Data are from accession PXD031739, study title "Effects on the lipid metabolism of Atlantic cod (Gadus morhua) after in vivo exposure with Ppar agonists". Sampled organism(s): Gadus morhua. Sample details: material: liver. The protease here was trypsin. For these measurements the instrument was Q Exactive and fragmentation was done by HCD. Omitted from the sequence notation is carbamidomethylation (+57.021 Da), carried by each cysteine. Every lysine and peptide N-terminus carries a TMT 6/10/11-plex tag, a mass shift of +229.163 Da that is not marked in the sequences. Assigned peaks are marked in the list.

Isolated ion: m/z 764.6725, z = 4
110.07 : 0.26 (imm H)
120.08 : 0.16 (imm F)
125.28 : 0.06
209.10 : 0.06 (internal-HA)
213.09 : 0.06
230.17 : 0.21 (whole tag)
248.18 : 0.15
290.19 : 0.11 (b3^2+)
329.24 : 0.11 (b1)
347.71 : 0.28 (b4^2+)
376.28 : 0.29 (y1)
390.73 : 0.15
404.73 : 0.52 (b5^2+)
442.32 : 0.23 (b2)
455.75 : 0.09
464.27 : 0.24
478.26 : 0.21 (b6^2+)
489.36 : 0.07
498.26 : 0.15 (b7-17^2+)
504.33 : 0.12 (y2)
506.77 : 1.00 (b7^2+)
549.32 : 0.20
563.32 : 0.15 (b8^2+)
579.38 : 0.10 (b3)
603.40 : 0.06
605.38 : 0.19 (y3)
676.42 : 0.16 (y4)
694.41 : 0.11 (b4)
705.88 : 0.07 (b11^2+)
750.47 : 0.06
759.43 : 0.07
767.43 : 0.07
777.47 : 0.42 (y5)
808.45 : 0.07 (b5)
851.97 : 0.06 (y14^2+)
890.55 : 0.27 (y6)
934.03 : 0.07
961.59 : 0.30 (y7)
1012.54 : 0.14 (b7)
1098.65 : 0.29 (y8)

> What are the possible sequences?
{"VIHDNFGIVEGLM(+15.99)STVHAITATQK": "99%"}

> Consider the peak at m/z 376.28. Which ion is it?
m/z 376.28, ion y1, the last residue (K), charge 1+.

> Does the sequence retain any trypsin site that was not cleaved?
Missed sites: 0.